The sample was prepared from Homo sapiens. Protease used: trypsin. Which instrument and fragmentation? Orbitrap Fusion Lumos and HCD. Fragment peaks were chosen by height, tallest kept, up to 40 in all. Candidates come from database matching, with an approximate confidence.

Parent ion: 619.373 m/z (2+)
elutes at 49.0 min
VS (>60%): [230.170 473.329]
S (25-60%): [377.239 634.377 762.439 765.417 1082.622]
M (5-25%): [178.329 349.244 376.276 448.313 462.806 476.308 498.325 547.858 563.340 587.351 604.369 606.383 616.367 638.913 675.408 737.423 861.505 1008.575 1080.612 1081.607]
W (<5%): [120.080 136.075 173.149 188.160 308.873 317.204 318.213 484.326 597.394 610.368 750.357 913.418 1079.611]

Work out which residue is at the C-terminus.
The residue is lysine (K).

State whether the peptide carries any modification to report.
Yes, this peptide carries a TMT 6/10/11-plex tag on the N-terminus and a TMT 6/10/11-plex tag on K7.

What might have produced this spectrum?
[TMT6plex]-FVSAMPK[TMT6plex]
Est. probability: 0.99

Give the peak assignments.
376.276 y1; 473.329 y2; 604.369 y3; 675.408 y4; 762.439 y5; 861.505 y6; 377.239 b1; 476.308 b2; 563.340 b3; 634.377 b4; 765.417 b5; 616.367 b4-H2O; 349.244 a1; 448.313 a2; 606.383 a4; 737.423 a5; 610.368 p-H2O^2+; 120.080 immonium F; 230.170 tag ion

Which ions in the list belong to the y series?
y1, y2, y3, y4, y5 and y6.

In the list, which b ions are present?
b1, b2, b3, b4 and b5.

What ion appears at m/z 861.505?
The peak at m/z 861.505 is y6: the last 6 residues (VSAMPK), charge 1+.